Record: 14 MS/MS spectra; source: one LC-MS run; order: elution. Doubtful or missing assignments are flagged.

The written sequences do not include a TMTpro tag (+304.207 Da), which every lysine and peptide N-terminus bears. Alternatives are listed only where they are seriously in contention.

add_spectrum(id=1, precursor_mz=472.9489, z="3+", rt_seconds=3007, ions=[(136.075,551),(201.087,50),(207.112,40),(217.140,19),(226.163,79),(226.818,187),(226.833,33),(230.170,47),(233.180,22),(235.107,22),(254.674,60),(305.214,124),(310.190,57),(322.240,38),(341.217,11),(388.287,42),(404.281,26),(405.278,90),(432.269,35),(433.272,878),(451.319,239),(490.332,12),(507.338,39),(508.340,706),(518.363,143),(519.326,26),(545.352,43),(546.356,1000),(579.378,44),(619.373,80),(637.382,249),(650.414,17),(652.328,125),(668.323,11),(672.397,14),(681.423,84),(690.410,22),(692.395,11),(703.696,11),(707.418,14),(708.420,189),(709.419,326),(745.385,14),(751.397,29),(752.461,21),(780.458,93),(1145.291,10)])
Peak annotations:
* 546.356 = b_2+
* 433.272 = b_1+
* 508.340 = y_2+
* 136.075 = Imm-Y
* 709.419 = b_3+
* 637.382 = y_3+
* 451.319 = y_1+
* 708.420 = y_4+
* 518.363 = a_2+
* 305.214 = whole tag
* 780.458 = b_4+
* 405.278 = a_1+
* 681.423 = a_3+
* 619.373 = y_3-H2O+
* 226.163 = y_1++
* 254.674 = y_2++
* 310.190 = y_3-H2O++
* 201.087 = int AE
* 207.112 = int YA-CO
* 235.107 = int YA
* 690.410 = y_4-H2O+
* 752.461 = a_4+
* 490.332 = y_2-H2O+
* 692.395 = b_3-NH3+
Peptide call: QLYAEGK - very high

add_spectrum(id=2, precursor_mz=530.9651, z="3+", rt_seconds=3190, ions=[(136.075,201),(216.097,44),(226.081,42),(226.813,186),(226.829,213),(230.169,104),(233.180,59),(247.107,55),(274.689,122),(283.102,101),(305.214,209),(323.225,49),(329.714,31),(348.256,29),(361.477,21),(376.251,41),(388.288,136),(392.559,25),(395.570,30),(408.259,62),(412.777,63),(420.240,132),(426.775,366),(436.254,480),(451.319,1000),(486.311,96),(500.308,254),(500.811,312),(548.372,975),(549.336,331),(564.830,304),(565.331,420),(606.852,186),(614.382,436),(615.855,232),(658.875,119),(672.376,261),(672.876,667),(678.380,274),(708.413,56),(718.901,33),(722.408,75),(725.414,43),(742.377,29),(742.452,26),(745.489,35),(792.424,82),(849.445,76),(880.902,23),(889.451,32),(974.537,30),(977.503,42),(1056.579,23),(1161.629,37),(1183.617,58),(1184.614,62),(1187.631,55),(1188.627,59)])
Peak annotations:
* 451.319 = y_1+
* 436.254 = b_1+
* 614.382 = y_2+
* 549.336 = b_2+
* 678.380 = b_3+
* 305.214 = whole tag
* 136.075 = Imm-Y
* 792.424 = b_4+
* 849.445 = b_5+
* 408.259 = a_1+
* 725.414 = y_3-NH3+
* 977.503 = b_6+
Peptide call: MIENGQYK - very high

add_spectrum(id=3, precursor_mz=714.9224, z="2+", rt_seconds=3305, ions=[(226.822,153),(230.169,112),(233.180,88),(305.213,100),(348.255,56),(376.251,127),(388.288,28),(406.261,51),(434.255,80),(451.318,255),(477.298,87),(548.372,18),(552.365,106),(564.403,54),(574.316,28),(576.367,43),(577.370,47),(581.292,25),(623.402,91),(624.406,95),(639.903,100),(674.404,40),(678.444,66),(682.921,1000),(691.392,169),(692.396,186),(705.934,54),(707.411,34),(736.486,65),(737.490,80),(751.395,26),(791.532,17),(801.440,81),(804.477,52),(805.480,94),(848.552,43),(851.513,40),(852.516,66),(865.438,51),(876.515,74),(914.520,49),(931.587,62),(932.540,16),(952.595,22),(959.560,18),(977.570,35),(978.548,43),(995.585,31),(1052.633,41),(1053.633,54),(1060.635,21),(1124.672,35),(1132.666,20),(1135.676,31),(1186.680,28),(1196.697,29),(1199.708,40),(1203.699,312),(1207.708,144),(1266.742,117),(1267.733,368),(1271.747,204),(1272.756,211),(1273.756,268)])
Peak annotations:
* 682.921 = p-CH4SO++
* 451.318 = y_1+
* 305.213 = whole tag
* 801.440 = b_5-CH4SO+
* 434.255 = b_1+
* 678.444 = y_3+
* 931.587 = y_6-CH4SO+
* 564.403 = y_2+
* 406.261 = a_1+
* 865.438 = b_5+
* 914.520 = b_6-CH4SO+
* 848.552 = y_5+
* 995.585 = y_6+
* 574.316 = b_3-CH4SO+
* 751.395 = b_4+
* 581.292 = b_2+
* 791.532 = y_4+
Peptide call: EM[+15.9949]GLNIK - high
Another precursor seems to contribute: ATVDIATK [z=2] - b_2+ 477.298, y_2+ 552.365, b_3+ 576.367, y_3+ 623.402, b_4+ 691.392, y_4+ 736.486, b_5+ 804.477, y_5+ 851.513

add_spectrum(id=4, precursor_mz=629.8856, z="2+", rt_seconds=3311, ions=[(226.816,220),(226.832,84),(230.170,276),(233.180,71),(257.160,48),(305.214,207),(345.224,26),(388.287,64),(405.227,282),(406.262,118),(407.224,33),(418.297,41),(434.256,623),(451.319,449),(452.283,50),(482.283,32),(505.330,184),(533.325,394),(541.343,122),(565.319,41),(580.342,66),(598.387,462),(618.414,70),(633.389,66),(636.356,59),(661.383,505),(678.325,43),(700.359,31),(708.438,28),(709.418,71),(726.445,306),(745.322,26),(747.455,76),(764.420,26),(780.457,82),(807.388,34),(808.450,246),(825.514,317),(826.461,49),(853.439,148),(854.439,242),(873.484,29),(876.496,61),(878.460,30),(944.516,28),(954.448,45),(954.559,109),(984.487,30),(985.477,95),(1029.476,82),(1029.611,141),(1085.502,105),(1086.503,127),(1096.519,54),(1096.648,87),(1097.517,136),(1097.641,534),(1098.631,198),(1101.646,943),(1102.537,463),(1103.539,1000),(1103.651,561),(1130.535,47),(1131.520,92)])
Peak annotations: no ion series assigned
Peptide call: no peptide assigned

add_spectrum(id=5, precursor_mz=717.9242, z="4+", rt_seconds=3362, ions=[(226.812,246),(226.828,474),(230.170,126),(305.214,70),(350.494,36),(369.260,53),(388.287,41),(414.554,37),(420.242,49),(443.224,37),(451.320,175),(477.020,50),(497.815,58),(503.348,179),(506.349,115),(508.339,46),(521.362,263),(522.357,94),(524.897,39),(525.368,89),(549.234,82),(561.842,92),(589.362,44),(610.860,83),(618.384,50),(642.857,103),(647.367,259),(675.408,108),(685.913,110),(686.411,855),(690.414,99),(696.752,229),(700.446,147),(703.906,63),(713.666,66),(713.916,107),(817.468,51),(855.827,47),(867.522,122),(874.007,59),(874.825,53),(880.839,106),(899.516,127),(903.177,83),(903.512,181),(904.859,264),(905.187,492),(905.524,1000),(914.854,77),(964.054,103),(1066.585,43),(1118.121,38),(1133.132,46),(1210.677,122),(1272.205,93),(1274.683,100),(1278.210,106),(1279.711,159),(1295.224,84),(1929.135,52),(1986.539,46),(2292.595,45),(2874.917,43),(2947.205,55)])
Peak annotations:
* 451.320 = y_1+
* 675.408 = b_6++
* 713.916 = p-NH3++++ isotope
* 522.357 = y_2+
* 561.842 = b_4++
* 305.214 = whole tag
* 713.666 = p-NH3++++
* 703.906 = y_11++
* 874.007 = y_14++
* 497.815 = b_3++
* 369.260 = b_1++
* 817.468 = y_13++
* 618.384 = b_5++
* 1066.585 = y_17++
Peptide call: KQEQINLASGEREAAIAK - high

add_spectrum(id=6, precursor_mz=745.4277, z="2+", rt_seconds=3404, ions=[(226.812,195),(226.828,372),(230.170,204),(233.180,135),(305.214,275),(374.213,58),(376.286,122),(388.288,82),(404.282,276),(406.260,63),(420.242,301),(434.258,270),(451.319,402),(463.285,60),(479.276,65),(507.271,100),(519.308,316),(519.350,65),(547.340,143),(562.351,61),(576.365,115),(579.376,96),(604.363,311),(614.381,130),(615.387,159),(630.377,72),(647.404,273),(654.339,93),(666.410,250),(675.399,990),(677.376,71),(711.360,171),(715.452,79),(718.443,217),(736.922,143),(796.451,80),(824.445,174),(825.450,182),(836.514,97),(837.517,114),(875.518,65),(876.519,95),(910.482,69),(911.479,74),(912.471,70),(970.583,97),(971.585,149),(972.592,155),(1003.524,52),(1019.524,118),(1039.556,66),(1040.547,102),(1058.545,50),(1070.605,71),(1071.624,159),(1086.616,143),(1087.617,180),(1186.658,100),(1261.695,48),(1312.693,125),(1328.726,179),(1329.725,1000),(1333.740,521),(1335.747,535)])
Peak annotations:
* 451.319 = y_1+
* 420.242 = b_1+
* 305.214 = whole tag
* 666.410 = y_3+
* 825.450 = b_5+ isotope
* 824.445 = b_5+
* 711.360 = b_4+
* 736.922 = p-NH3++
* 507.271 = b_2+
* 836.514 = y_5+
* 579.376 = y_2+
* 654.339 = b_3+
* 796.451 = a_5+
* 911.479 = b_6+
* 1070.605 = y_7+
* 479.276 = a_2+
* 562.351 = y_2-NH3+
Peptide call: DSFGISQK - very high

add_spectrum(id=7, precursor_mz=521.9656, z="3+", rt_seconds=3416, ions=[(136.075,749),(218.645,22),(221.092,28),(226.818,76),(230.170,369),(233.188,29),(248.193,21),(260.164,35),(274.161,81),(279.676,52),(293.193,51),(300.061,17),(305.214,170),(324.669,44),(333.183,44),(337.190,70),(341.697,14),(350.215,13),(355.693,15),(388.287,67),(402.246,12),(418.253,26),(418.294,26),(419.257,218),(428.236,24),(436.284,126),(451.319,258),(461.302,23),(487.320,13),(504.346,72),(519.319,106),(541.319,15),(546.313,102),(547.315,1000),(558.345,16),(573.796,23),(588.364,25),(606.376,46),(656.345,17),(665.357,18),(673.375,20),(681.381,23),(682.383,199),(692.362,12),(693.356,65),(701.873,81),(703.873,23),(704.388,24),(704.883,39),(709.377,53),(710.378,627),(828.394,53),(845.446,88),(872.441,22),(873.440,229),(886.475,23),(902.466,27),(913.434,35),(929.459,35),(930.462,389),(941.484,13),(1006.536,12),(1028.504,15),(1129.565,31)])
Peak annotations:
* 305.214 = whole tag
* 337.190 = y_5++
* 828.394 = y_7-NH3+
* 279.676 = y_4++
* 606.376 = b_3+
* 1129.565 = y_10-NH3+
* 418.294 = b_1+
* 588.364 = b_3-H2O+
* 428.236 = y_3-NH3+
* 573.796 = y_10++
* 673.375 = y_5+
* 656.345 = y_5-NH3+
* 558.345 = y_4+
* 541.319 = y_4-NH3+
* 1028.504 = y_9-NH3+
* 941.484 = y_8-NH3+
* 1006.536 = b_7+
Peptide call: ITSLGDDLNRR - high

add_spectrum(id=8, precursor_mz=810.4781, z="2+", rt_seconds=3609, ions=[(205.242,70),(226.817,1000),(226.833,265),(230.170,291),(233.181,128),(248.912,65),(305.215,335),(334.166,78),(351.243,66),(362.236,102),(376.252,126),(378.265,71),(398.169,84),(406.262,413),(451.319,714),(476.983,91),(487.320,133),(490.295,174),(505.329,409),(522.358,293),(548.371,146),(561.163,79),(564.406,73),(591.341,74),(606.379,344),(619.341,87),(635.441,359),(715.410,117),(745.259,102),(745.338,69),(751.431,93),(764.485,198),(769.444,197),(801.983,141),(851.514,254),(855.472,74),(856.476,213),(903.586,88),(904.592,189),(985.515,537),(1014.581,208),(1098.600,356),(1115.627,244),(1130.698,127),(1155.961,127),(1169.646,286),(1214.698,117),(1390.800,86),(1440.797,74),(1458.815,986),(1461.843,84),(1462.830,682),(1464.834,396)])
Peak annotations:
* 451.319 = y_1+
* 985.515 = b_6+
* 406.262 = b_1+
* 505.329 = b_2+
* 635.441 = y_3+
* 1098.600 = b_7+
* 606.379 = b_3+
* 305.215 = whole tag
* 522.358 = y_2+
* 1169.646 = b_8+
* 851.514 = y_5+
* 1115.627 = y_7+
* 856.476 = b_5+
* 1014.581 = y_6+
* 764.485 = y_4+
* 769.444 = b_4+
* 487.320 = b_2-H2O+
* 1214.698 = y_8+
* 751.431 = b_4-H2O+
* 378.265 = a_1+
Peptide call: TVTYSELAK - very high

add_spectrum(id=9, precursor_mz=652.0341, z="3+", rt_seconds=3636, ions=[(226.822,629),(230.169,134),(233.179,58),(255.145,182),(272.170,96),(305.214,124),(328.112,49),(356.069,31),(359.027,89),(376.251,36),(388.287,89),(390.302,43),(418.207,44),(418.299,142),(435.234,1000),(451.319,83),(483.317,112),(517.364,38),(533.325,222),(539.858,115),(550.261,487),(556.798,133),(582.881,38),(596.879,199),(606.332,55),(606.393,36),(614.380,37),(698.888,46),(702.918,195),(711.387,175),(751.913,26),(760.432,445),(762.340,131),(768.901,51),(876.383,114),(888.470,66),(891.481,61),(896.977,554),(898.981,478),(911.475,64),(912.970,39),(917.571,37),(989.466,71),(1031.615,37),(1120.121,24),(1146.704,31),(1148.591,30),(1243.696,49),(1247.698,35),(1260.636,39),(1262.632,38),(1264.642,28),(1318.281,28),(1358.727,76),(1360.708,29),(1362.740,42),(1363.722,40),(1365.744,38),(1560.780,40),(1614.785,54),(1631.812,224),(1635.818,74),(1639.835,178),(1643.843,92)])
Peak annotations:
* 435.234 = y_3+
* 550.261 = y_4+
* 760.432 = b_8++
* 533.325 = b_2+
* 596.879 = b_5++
* 702.918 = b_7++
* 255.145 = y_2-NH3+
* 711.387 = y_9++
* 418.299 = b_1+
* 762.340 = y_6+
* 305.214 = whole tag
* 539.858 = b_4++
* 876.383 = y_7+
* 483.317 = b_3++
* 272.170 = y_2+
* 989.466 = y_8+
* 768.901 = y_10++
* 328.112 = int PDD
* 418.207 = y_3-NH3+
* 390.302 = a_1+
* 751.913 = b_8-NH3++
Peptide call: LDKINPDDYPR - very high

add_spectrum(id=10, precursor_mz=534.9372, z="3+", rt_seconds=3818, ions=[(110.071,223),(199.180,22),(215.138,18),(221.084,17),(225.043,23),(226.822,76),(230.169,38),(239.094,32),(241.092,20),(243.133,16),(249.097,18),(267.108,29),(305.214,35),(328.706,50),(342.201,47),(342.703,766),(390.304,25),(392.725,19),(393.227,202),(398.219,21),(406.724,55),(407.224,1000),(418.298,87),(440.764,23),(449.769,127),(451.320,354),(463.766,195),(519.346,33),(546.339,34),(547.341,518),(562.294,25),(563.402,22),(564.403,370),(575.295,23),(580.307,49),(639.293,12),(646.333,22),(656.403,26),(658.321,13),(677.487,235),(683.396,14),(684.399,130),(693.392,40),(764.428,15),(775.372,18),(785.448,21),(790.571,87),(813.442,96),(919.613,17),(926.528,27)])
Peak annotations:
* 580.307 = b_3+
* 693.392 = b_4+
* 305.214 = whole tag
* 562.294 = b_3-H2O+
* 575.295 = y_5-CH4SO+
* 646.333 = y_6-CH4SO+
* 775.372 = y_7-CH4SO+
* 764.428 = b_5+
* 639.293 = y_5+
Peptide call: GMSLAEASVM[+15.9949]MR - low; alternatively GMSLAEASVMM[+15.9949]R - very low
Another precursor seems to contribute: IEHEIIIK [z=3] - y_1+ 451.320, b_2+ 547.341, y_2+ 564.403, y_3+ 677.487, b_3+ 684.399, y_4+ 790.571, b_4+ 813.442, y_5+ 919.613, b_5+ 926.528

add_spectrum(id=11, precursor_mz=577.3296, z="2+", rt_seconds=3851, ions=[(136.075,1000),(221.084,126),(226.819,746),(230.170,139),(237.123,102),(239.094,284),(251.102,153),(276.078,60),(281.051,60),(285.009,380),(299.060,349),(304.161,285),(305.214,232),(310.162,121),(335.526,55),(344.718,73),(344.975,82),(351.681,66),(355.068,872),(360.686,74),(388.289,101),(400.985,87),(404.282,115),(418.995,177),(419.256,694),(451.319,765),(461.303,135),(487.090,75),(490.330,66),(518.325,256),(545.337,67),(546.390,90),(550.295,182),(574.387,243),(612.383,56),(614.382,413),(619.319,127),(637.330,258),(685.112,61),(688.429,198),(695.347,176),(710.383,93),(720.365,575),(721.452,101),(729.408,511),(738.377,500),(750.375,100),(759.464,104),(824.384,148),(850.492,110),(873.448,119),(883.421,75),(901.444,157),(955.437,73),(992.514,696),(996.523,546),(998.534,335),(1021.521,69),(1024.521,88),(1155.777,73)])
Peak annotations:
* 304.161 = y_2+
* 574.387 = b_3+
* 305.214 = whole tag
* 461.303 = b_2+
* 404.282 = b_1+
* 850.492 = b_5+
* 721.452 = b_4+
* 750.375 = y_6+
* 546.390 = a_3+
Peptide call: VGLFEER - low
Another precursor seems to contribute: NMSTYVDYK [z=3] - y_1+ 451.319, b_2+ 550.295, y_2+ 614.382, b_3+ 637.330, y_3+ 729.408, b_4+ 738.377, b_5+ 901.444

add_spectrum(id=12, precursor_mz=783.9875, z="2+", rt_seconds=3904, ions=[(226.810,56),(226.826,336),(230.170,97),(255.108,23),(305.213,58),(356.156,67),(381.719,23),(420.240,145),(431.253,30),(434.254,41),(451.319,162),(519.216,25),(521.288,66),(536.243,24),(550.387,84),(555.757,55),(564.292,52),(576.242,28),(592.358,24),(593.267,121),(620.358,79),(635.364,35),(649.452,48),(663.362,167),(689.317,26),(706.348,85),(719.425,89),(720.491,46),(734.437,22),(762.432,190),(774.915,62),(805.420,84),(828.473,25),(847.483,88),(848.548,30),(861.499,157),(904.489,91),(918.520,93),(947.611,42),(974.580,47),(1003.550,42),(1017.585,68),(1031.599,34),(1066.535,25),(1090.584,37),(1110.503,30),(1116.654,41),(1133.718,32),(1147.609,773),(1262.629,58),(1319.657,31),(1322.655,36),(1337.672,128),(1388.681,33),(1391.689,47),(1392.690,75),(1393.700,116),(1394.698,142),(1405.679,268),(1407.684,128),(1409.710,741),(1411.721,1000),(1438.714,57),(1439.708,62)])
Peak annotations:
* 451.319 = y_1+
* 918.520 = b_6+
* 719.425 = b_4+
* 847.483 = b_5+
* 550.387 = y_2+
* 620.358 = b_3+
* 1017.585 = b_7+
* 521.288 = b_2+
* 305.213 = whole tag
* 649.452 = y_3+
* 720.491 = y_4+
* 947.611 = y_6+
* 434.254 = b_1+
* 1116.654 = b_8+
* 1133.718 = y_8+
* 848.548 = y_5+
* 592.358 = a_3+
Peptide call: ESVVQAVVK - high

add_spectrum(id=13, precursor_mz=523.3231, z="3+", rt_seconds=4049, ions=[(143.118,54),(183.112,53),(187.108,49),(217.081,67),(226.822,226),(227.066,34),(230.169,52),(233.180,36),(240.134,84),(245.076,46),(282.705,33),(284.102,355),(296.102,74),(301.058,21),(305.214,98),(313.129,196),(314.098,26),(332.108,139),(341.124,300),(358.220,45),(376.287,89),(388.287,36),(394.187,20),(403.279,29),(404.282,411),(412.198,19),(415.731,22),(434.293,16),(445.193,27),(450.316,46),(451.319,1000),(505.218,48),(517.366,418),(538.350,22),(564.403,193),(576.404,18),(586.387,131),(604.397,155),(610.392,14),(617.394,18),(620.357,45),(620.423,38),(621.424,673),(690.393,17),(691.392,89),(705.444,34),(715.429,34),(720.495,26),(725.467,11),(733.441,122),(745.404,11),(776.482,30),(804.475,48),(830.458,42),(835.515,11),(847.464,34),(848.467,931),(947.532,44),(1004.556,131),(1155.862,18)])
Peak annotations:
* 451.319 = y_1+
* 848.467 = b_5+
* 621.424 = y_3+
* 517.366 = b_2+
* 404.282 = b_1+
* 564.403 = y_2+
* 604.397 = b_3+
* 332.108 = int SED
* 1004.556 = b_7+
* 586.387 = b_3-H2O+
* 733.441 = b_4+
* 305.214 = whole tag
* 376.287 = a_1+
* 217.081 = int SE
* 245.076 = int ED
* 947.532 = b_6+
* 830.458 = b_5-H2O+
* 705.444 = a_4+
* 227.066 = int ED-H2O
* 715.429 = b_4-H2O+
* 282.705 = y_2++
* 445.193 = int ISED
* 314.098 = int SED-H2O
* 720.495 = y_4+
* 576.404 = a_3+
* 434.293 = y_1-NH3+
* 835.515 = y_5+
Peptide call: VISEDVGLK - very high

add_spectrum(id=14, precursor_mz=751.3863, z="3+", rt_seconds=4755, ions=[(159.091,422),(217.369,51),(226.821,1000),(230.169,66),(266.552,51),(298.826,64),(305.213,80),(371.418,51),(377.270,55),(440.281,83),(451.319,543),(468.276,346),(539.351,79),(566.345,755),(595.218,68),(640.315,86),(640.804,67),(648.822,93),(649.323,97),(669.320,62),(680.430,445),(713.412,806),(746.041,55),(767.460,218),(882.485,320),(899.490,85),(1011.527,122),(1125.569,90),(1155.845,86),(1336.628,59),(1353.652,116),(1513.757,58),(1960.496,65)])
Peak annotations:
* 713.412 = y_3+
* 566.345 = y_2+
* 451.319 = y_1+
* 680.430 = b_3+
* 159.091 = Imm-W
* 468.276 = b_1+
* 882.485 = b_5+
* 767.460 = b_4+
* 1011.527 = b_6+
* 1353.652 = b_10+
* 1125.569 = b_7+
* 899.490 = y_4+
* 440.281 = a_1+
* 305.213 = whole tag
* 539.351 = a_2+
* 1336.628 = b_10-NH3+
Peptide call: YVLSDENNGGWFDK - very high

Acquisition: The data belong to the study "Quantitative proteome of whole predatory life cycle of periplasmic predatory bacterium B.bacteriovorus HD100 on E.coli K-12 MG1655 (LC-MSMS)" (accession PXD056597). Sampled organism(s): Bdellovibrio bacteriovorus HD100. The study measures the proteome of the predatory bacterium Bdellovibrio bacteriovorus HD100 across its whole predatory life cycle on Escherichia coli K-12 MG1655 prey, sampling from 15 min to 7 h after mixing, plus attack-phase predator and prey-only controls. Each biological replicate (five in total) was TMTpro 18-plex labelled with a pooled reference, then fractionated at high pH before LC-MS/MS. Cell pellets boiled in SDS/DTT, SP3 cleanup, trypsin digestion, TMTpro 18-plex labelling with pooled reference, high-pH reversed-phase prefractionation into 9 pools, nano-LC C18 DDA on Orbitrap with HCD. Sample conditions: strain: HD100 and K-12 MG1655; material: cell pellet; genotype: wild type; medium: Ca/HEPES buffer. Proteolysis: trypsin. Spectra were acquired on Orbitrap Fusion Lumos.